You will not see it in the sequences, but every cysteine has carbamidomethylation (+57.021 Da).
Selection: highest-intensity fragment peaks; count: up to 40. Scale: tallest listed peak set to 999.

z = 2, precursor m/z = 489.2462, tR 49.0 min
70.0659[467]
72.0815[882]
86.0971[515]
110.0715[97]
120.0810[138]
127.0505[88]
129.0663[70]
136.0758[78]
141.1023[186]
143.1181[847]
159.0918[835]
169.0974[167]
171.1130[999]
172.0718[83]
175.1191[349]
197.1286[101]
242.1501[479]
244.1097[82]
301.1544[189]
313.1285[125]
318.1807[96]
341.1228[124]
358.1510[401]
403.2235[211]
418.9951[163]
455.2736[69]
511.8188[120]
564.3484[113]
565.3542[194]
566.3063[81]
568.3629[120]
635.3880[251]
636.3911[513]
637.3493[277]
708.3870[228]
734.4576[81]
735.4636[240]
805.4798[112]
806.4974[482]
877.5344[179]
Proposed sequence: GDPAAMLFR 0.99
Modifications: none; Molecular formula: C43H68N12O12S; Theoretical neutral mass: 976.4800 Da; Precursor error: -2.2 ppm; Matched intensity: 20%; Protein: Serine/threonine protein kinase afsK (FRAAL3262, Q0RKP9); Protein positions: 215-223; Measured neutral mass: 976.478 Da
Ions assigned: 175.1191 -> y1; 637.3493 -> y5; 708.3870 -> y6; 403.2235 -> y7^2; 70.0659 -> immonium P; 86.0971 -> immonium L/I; 120.0810 -> immonium F
Another precursor seems to contribute: VAAVAYLLR (2+), giving 171.1130 -> b2; 242.1501 -> b3; 564.3484 -> y4; 635.3880 -> y5; 734.4576 -> y6

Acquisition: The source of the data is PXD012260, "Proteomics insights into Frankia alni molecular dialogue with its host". The sample comes from Frankia alni ACN14a. The sample: strain: ACN14a. Cleavage enzyme: trypsin. The mass spectrometer used for acquisition was Q Exactive.